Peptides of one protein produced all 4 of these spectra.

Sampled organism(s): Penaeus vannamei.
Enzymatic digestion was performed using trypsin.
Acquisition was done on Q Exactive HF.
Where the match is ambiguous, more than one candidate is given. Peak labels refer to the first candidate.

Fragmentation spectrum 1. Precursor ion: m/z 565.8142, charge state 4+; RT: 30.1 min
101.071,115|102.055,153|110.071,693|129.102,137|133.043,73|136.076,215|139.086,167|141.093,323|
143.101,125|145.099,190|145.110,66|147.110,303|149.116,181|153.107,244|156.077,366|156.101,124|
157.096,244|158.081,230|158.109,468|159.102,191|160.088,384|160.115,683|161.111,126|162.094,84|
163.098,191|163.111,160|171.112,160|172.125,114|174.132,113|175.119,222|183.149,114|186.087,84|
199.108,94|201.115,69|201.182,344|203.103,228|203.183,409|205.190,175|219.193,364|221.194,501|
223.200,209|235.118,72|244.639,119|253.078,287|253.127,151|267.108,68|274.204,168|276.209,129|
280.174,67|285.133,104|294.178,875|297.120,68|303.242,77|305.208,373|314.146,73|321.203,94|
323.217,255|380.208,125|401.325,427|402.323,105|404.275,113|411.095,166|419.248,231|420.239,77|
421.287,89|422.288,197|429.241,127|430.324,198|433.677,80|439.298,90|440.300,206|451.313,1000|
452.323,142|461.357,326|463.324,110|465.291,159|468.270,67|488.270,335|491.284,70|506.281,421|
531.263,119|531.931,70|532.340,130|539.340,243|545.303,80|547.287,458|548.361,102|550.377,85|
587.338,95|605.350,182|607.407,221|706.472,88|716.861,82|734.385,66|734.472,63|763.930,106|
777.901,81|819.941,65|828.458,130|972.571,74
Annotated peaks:
451.313 y1
550.377 y2
607.407 y3
706.472 y4
972.571 y6
763.930 y11^2
828.458 y12^2
419.248 b1
506.281 b2
605.350 b3
734.385 b4
777.901 b11^2
819.941 y12-NH3^2
488.270 b2-H2O
587.338 b3-H2O
101.071 Q immonium
102.055 E immonium
110.071 H immonium
305.208 cleaved tag
Leading candidate: [iTRAQ8plex]-NSVEGQQLQHEVGVK[iTRAQ8plex] [high]

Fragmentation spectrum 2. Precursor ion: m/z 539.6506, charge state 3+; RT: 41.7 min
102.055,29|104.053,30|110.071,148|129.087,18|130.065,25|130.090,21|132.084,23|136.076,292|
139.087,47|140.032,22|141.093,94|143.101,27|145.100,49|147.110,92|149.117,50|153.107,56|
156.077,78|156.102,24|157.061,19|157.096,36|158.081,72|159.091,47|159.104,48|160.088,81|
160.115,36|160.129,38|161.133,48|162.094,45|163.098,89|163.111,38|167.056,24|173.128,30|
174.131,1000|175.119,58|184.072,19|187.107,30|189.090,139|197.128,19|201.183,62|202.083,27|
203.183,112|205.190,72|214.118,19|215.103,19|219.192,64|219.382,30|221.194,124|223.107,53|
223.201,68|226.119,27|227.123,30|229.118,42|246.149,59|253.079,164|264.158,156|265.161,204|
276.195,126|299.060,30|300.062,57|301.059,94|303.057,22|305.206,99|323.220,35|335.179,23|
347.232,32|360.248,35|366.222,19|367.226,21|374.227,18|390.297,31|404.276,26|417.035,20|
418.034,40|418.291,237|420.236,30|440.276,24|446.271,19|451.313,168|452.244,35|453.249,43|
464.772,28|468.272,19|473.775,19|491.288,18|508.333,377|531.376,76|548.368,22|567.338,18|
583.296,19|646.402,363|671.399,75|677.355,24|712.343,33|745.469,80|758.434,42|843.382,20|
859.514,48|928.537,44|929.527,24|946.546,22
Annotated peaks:
451.313 y1
508.333 y2
671.399 y3
758.434 y4
418.291 b1
531.376 b2
646.402 b3
745.469 b4
859.514 b5
946.546 b6
928.537 b6-H2O
929.527 b6-NH3
390.297 a1
136.076 Y immonium
Leading candidate: [iTRAQ8plex]-LLDVNSYGK[iTRAQ8plex] [high]

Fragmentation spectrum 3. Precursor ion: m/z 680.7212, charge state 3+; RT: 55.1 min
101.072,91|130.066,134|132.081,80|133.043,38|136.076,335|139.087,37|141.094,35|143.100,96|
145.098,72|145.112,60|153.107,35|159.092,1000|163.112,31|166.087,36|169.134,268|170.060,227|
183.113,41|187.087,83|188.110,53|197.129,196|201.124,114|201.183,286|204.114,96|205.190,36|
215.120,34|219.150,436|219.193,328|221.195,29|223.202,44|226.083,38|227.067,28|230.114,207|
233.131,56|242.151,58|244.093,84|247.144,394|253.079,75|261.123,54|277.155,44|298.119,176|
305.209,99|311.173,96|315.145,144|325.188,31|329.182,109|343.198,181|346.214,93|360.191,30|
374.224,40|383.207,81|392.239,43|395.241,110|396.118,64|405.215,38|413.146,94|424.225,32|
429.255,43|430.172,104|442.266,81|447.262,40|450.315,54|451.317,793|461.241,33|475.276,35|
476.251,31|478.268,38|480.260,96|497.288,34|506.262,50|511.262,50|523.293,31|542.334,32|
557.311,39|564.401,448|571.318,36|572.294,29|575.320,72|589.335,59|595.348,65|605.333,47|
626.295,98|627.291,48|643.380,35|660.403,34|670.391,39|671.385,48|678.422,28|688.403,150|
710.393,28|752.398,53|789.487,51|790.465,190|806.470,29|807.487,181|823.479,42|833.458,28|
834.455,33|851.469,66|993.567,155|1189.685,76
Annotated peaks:
451.317 y1
564.401 y2
807.487 y4
993.567 y5
497.288 y5^2
1189.685 y7
595.348 y7^2
247.144 b2
346.214 b3
447.262 b4
575.320 b5
688.403 b6
851.469 b7
789.487 y4-H2O
790.465 y4-NH3
395.241 y4-H2O^2
429.255 b4-H2O
557.311 b5-H2O
670.391 b6-H2O
671.385 b6-NH3
833.458 b7-H2O
219.150 a2
169.134 int. PV-CO
183.113 int. VT-H2O
197.129 int. PV
201.124 int. VT
230.114 int. TQ
242.151 int. QL
244.093 int. QD
261.123 int. YP
277.155 int. LY
311.173 int. VTQ-H2O
315.145 int. WQ
325.188 int. TQL-H2O
329.182 int. VTQ
343.198 int. TQL
360.191 int. YPV
383.207 int. PVW
405.215 int. QLY
430.172 int. WQD
442.266 int. VTQL
506.262 int. TQLY
626.295 int. PVWQD
101.072 Q immonium
136.076 Y immonium
159.092 W immonium
Leading candidate: FVVTQLYPVWQDLK[iTRAQ8plex] [high]

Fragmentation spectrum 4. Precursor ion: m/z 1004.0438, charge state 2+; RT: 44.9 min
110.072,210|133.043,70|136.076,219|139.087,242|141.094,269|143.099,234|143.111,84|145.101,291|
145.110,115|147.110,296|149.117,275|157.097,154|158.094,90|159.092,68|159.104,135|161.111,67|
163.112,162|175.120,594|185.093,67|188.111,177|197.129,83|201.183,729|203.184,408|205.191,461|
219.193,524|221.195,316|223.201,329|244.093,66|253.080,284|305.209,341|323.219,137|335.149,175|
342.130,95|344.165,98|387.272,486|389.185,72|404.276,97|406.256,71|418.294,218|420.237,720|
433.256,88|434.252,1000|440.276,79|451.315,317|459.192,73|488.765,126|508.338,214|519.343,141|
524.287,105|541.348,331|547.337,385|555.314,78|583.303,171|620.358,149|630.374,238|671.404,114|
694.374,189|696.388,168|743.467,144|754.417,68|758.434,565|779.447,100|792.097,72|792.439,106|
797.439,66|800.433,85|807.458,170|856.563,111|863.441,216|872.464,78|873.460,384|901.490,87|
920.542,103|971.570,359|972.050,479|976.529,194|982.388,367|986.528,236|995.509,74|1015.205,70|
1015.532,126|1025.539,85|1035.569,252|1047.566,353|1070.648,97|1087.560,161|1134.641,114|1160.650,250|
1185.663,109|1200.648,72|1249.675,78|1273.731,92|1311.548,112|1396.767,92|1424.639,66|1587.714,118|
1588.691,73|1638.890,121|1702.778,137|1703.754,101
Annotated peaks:
451.315 y1
508.338 y2
671.404 y3
758.434 y4
873.460 y5
1087.560 y7
1200.648 y8
434.252 b1
547.337 b2
694.374 b3
807.458 b4
920.542 b5
1035.569 b6
1134.641 b7
1249.675 b8
1396.767 y10-CH4SO
630.374 b3-CH4SO
971.570 b6-CH4SO
1185.663 b8-CH4SO
406.256 a1
519.343 a2
972.050 parent-CH4SO^2
136.076 Y immonium
Leading candidate: [iTRAQ8plex]-EIM[Oxidation]LLDVN[Deamidated]SYGK[iTRAQ8plex] [high]

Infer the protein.
Gamma-interferon-inducible lysosomal thiol reductase (C7M84_018780, A0A423SGN1).

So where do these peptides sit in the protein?
FVVTQLYPVWQDLK (42-55), EIMLLDVNSYGK (56-67), LLDVNSYGK (59-67), NSVEGQQLQHEVGVK (142-156).

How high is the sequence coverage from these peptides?
Covered: 41 of 174 residues = 24%.